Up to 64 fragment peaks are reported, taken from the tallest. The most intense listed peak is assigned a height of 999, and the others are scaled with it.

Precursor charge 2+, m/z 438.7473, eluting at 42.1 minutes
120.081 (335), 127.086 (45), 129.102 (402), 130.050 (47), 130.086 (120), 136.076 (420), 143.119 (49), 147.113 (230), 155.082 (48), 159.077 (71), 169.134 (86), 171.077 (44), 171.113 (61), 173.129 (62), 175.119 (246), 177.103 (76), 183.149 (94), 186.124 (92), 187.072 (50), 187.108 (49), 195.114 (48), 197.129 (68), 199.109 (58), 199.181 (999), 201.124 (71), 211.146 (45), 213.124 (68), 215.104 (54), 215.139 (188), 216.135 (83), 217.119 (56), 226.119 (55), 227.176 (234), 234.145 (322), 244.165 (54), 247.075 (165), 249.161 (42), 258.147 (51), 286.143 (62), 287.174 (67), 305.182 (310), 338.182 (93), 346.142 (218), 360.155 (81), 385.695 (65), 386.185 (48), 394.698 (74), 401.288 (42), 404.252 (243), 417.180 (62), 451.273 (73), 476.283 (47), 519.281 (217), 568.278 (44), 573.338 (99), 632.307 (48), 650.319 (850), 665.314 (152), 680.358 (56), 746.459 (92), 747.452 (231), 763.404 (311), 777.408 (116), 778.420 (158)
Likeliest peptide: LLMDVASK
Conf.: possible
Lower-ranked matches: LIMDVASK (possible)
Peaks accounted for (best match): 199.181 is a2+; 650.319 is y6+; 129.102 is y1-H2O+; 234.145 is y2+; 763.404 is y7+; 305.182 is y3+; 404.252 is y4+; 227.176 is b2+; 147.113 is y1+; 346.142 is MDV internal; 519.281 is y5+; 247.075 is MD internal; 130.086 is y1-NH3+; 216.135 is y2-H2O+; 159.077 is AS internal; 287.174 is y3-H2O+; 286.143 is DVA internal; 417.180 is MDVA internal; 171.113 is VA internal; 217.119 is y2-NH3+; 215.104 is DV internal; 258.147 is VAS internal; 187.108 is DV-CO internal; 143.119 is VA-CO internal; 632.307 is y6-H2O+

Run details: The sample was prepared from Sporothrix sp. Extracellular vesicles were isolated from two sporotrichosis agents, Sporothrix brasiliensis and Sporothrix schenckii, grown on solid medium, and their protein cargo was characterised by label-free proteomics to find shared and species-specific components. Three biological replicates per species were run, mostly in technical duplicate. Proteins were proteolysed with trypsin. The peptide ions were fragmented by HCD; the mass spectrometer was Orbitrap Exploris 480.